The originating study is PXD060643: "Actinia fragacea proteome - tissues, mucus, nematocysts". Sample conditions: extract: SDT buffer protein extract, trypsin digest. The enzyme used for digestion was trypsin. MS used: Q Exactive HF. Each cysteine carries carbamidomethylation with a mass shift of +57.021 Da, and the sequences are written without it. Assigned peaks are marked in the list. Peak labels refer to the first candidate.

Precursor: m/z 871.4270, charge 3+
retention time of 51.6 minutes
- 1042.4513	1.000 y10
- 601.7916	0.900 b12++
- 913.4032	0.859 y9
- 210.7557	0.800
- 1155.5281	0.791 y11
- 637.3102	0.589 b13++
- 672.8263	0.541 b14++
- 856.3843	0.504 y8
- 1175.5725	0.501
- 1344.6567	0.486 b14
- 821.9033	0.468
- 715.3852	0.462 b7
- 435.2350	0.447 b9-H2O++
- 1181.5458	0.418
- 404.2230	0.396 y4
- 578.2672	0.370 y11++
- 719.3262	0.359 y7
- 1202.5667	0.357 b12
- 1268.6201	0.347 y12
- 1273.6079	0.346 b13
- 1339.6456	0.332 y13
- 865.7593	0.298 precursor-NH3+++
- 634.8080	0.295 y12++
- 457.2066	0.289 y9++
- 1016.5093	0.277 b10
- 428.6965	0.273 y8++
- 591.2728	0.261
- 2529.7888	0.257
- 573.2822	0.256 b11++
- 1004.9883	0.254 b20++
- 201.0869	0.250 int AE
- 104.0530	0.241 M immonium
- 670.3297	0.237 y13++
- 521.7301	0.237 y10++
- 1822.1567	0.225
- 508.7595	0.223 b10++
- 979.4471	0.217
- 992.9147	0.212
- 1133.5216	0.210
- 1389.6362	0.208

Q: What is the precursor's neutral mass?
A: 2611.259 Da [(m/z − 1.00728) × 3].

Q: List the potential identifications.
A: RAGTMVVTAEEGAALLEGHDAEAGTR
Reliability: 0.99
Competing matches: none in contention

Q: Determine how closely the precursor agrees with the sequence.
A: Referenced to the computed m/z of 871.4293, the error is -2.6 ppm.

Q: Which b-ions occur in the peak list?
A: b7, b10, b11, b12, b13, b14 and b20.

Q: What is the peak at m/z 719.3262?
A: At m/z 719.3262: y7, corresponding to the last 7 residues (DAEAGTR), charge 1+.